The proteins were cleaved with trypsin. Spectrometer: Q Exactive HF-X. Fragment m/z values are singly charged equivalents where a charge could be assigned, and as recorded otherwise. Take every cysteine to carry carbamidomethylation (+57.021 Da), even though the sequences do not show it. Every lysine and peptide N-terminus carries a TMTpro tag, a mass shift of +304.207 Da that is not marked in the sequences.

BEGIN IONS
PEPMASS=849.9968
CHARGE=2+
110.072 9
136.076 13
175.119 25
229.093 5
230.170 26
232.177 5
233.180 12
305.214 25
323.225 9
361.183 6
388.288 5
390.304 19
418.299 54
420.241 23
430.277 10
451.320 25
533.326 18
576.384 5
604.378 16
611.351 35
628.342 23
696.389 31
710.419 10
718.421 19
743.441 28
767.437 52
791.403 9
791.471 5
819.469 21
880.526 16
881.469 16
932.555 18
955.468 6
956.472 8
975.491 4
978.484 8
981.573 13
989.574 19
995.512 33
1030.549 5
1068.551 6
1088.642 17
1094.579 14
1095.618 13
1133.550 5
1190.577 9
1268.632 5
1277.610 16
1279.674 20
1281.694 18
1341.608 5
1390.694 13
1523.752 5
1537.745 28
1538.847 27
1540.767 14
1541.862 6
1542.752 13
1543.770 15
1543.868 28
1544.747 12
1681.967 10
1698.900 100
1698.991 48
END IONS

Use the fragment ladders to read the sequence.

Neutral mass 1697.979 Da (precursor m/z 849.9968, 2+).

We read the y series from the C-terminus, starting from water plus a proton (19.018):
y1 451.320: +432.302 = K(+304.21)
y2 611.351: +160.031 = C(+57.02)
y3 710.419: +99.068 = V
y4 767.437: +57.018 = G
y5 880.526: +113.089 = L/I
y6 981.573: +101.047 = T
y7 1095.618: +114.045 = N
y8 1281.694: +186.076 = W
Beyond the last y ion, up to the whole peptide (MH+): 417.29 = L/I with the terminal +304.21

From the N-terminus, the b series, with one proton (1.007) as its origin:
b1 418.299: +417.292 = L/I with the terminal +304.21
b2 604.378: +186.079 = W
b3 718.421: +114.043 = N
b4 819.469: +101.048 = T
b5 932.555: +113.086 = L/I
b6 989.574: +57.019 = G
b7 1088.642: +99.068 = V
What is left from the last b ion to MH+ less water: 592.33 = possibly C(+57.02) + K(+304.21) (order not shown)

It matches LWNTLGVCK, which is 1697.978 Da by calculation. Note that the steps do not separate L from I.

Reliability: 0.99
Labelled peaks:
451.320: y1 +K
611.351: y2 +C
710.419: y3 +V
767.437: y4 +G
880.526: y5 +L
981.573: y6 +T
1095.618: y7 +N
1281.694: y8 +W
418.299: b1 +L
604.378: b2 +W
718.421: b3 +N
819.469: b4 +T
932.555: b5 +L
989.574: b6 +G
1088.642: b7 +V
390.304: a1
576.384: a2
791.471: a4
1698.991: precursor
305.214: tag ion